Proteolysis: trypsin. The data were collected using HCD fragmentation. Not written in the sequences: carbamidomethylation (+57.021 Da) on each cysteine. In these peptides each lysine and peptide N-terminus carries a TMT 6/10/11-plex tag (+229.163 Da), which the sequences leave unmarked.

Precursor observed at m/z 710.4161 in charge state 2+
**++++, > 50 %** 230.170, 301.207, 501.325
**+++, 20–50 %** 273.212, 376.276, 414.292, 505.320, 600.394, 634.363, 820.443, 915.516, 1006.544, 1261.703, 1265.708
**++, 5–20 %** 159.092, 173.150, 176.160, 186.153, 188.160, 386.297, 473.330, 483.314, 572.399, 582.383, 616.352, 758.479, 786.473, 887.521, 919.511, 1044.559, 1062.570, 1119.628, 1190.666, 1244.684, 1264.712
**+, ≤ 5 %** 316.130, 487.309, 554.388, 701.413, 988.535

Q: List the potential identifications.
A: AISVWEEK 0.99

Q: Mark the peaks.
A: {"Imm-W": 159.092, "cleaved tag": 230.170, "a1": 273.212, "b1": 301.207, "WE internal": 316.130, "y1": 376.276, "a2": 386.297, "b2": 414.292, "a3": 473.330, "b3-H2O": 483.314, "y2-H2O": 487.309, "b3": 501.325, "y2": 505.320, "a4": 572.399, "b4-H2O": 582.383, "b4": 600.394, "y3-H2O": 616.352, "y3": 634.363, "precursor-H2O^2+": 701.413, "a5": 758.479, "b5": 786.473, "y4": 820.443, "a6": 887.521, "b6": 915.516, "y5": 919.511, "y6-H2O": 988.535, "y6": 1006.544, "b7": 1044.559, "y7": 1119.628}

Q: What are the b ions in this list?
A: b1, b2, b3, b4, b5, b6 and b7.

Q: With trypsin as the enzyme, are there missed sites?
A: Missed cleavages: none.